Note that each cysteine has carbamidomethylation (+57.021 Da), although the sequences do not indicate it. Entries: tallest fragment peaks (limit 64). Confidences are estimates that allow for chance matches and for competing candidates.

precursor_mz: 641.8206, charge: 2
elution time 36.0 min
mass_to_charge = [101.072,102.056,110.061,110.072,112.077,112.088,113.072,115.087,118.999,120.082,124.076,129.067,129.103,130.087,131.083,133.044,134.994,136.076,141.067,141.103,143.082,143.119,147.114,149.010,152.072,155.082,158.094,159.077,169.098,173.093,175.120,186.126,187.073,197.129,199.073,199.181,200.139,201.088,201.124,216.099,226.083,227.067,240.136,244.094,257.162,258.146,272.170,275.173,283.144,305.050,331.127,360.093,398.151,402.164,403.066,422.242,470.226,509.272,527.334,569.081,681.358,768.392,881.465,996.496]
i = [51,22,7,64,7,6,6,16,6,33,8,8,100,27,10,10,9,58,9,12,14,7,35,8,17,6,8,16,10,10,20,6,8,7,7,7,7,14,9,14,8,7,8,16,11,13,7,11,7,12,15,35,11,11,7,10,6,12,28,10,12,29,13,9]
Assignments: y1 +K = 147.114, y2 +Q = 275.173, y3 +F = 422.242, y4 +S = 509.272, y6 +TA = 681.358, y7 +S = 768.392, y8 +L = 881.465, y9 +D = 996.496, b2 +AS = 159.077, b4 +QD = 402.164, y1-H2O = 129.103, y1-NH3 = 130.087, y2-H2O = 257.162, y2-NH3 = 258.146, b2-H2O = 141.067, a2 = 131.083, internal-SQD = 331.127, imm. Q = 101.072, imm. F = 120.082
Call: ASQDLSTASFQK
Match confidence: 99%
Not ruled out: none
PTMs: none | Monoisotopic mass: 1281.6201 Da | Precursor mass error: +5.1 ppm | Matched intensity: 42% | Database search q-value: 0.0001 | Protein match: DUF2281 domain-containing protein (KsCSTR_00380, Q1PVA0) | Protein positions: 41-52 | Protein's organism: Kuenenia stuttgartiensis | Neutral mass: 1281.627 Da

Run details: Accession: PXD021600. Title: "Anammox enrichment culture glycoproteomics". The study covers Candidatus Kuenenia stuttgartensis and Candidatus Brocadia sapporoensis. The sample: material: enrichment culture biomass. Proteins were proteolysed with trypsin. Mass spectrometer: Q Exactive. Fragmentation method: HCD.